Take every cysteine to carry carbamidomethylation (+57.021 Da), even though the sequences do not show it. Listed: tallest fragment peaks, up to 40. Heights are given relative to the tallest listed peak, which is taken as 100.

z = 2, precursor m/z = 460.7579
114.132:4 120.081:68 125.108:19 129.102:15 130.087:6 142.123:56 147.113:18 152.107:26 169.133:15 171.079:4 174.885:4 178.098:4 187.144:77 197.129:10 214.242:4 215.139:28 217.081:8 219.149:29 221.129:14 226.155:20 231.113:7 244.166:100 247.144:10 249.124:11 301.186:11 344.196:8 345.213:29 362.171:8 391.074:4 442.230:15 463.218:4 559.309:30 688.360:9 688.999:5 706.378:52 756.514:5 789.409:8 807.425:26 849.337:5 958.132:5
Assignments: y1 (147.113), y2 (244.166), y3 (345.213), y5 (559.309), y6 (706.378), y7 (807.425), b2 (215.139), y1-H2O (129.102), y1-NH3 (130.087), y2-H2O (226.155), y4-H2O (442.230), y6-H2O (688.360), y7-H2O (789.409), b2-H2O (197.129), b3-H2O (344.196), a2 (187.144), internal-DT (217.081), internal-FV-CO (219.149), internal-TF-CO (221.129), internal-TF-H2O (231.113), internal-FV (247.144), internal-TF (249.124), internal-FVD (362.171), internal-TFVD (463.218), imm F (120.081)
Best match: LTFVDTPK (prob. 0.99)
Mods: none
Formula: C43H69N9O13
Intensity explained: 78%
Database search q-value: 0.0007
Neutral mass: 919.501 Da

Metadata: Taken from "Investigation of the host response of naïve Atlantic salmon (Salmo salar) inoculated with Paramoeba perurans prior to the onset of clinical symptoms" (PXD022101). The sample is from Salmo salar. Recorded for this sample: material: blood serum. enzyme=trypsin. Mass spectrometer Q Exactive, fragmentation HCD.